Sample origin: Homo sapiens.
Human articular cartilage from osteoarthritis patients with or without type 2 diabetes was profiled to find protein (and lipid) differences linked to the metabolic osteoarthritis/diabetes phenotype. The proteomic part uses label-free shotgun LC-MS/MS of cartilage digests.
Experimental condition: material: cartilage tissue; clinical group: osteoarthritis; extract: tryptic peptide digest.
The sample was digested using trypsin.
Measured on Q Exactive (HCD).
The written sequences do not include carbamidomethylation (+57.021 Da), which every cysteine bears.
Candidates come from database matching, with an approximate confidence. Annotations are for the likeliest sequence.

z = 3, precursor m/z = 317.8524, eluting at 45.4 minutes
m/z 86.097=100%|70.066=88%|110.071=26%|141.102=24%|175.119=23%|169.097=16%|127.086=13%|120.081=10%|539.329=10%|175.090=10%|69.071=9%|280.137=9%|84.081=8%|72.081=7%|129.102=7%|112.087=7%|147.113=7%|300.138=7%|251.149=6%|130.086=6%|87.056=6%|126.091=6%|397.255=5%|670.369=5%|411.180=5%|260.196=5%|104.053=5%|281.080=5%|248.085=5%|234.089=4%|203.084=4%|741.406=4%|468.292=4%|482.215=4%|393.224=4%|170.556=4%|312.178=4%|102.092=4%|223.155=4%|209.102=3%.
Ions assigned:
| m/z | ion |
|---|---|
| 70.066 | imm P |
| 84.081 | imm K-NH3 |
| 86.097 | imm L/I |
| 104.053 | imm M |
| 110.071 | imm H |
| 129.102 | y1-H2O |
| 130.086 | y1-NH3 |
| 141.102 | int. PA-CO |
| 147.113 | y1 |
| 169.097 | int. PA |
| 175.090 | int. AM-CO |
| 203.084 | int. AM |
| 209.102 | int. AH |
| 223.155 | int. HL-CO |
| 251.149 | int. HL |
| 260.196 | y2 |
| 280.137 | int. AAH |
| 300.138 | int. PAM |
| 312.178 | prec-NH3 3+ |
| 393.224 | int. AAHL |
| 397.255 | y3 |
| 411.180 | int. MAAH |
| 468.292 | y4 |
| 539.329 | y5 |
| 670.369 | y6 |
| 741.406 | y7 |
Best hit: IPAMAAHLK
Assignment confidence: confident
Mods: none
Theoretical neutral mass: 950.5372 Da
Error: -1.9 ppm
Share of listed intensity explained: 78%
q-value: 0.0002
From protein: Vitrin (VIT, Q6UXI7)
Residues the ladder does not order: I1-P2